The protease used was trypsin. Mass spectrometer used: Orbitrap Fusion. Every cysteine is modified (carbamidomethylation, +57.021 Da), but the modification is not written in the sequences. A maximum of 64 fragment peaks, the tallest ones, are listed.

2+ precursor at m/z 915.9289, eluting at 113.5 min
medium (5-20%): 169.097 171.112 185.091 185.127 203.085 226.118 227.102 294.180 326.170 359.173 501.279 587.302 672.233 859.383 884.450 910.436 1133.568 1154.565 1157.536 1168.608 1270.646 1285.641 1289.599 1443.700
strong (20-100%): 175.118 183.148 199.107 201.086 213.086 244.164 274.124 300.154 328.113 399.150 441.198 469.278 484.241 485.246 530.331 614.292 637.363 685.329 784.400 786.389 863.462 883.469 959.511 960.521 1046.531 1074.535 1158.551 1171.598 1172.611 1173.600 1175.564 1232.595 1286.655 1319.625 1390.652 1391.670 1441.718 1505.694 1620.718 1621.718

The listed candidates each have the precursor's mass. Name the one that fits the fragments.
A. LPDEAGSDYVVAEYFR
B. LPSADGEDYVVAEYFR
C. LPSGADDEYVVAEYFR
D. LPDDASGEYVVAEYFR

D, which is LPDDASGEYVVAEYFR. The matched b and y ions number 11 for A, 10 for B, 10 for C and 16 for D.

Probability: 0.99
Annotated peaks: y1 175.12, a2 183.15, int VAE 300.15, b3 326.17, int PDD 328.11, int PDDA 399.15, b4 441.20, y3 485.25, y4 614.29, y5 685.33, y6 784.40, y15++ 859.38, y7 883.47, y8 1046.53, y9-NH3 1158.55, y9 1175.56, y10 1232.60, y11 1319.63, y12 1390.65, y13 1505.69, y14 1620.72, y14 13C 1621.72